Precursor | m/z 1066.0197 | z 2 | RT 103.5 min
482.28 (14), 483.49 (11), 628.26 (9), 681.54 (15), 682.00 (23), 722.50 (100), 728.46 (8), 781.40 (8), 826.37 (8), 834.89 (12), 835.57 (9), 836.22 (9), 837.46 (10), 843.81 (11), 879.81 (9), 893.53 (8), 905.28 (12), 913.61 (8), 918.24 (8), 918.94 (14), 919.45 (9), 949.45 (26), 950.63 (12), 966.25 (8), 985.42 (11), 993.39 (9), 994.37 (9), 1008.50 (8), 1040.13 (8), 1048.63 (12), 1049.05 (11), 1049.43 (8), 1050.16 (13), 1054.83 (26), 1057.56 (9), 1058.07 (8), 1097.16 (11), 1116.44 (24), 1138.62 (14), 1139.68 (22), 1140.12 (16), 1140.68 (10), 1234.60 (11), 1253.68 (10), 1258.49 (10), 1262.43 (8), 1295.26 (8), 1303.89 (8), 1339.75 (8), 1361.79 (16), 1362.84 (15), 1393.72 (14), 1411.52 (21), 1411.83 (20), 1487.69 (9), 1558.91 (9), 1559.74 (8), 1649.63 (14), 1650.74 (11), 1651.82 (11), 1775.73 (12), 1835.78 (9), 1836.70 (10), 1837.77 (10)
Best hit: C(cam)PC(cam)GVAFSNPPYSVIPPLR
Certainty: 0.90
PTMs: carbamidomethylation on C1 and carbamidomethylation on C3
Molecular formula: C96H147N25O26S2
Calculated monoisotopic mass: 2130.0391 Da
Explained intensity: 11%
Backbone bonds with an ion: 4 of 18
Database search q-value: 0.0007
Protein: Calcineurin-like phosphoesterase domain-containing protein (AB1Y20_015068, A0AB34JXC5)
Location: 107-125
Protein's organism: Prymnesium parvum
Fragment assignments:
- y4, 482.28
- y7, 781.40
- b9, 993.39
- y10, 1138.62
- y11-H2O, 1234.60
- y12, 1339.75
- b15, 1649.63
- b15 iso1, 1650.74

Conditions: The sample was sourced from Prymnesium parvum. enzyme=trypsin. These are CID spectra acquired on Orbitrap Fusion. Fragment m/z values are accurate only to about 0.5.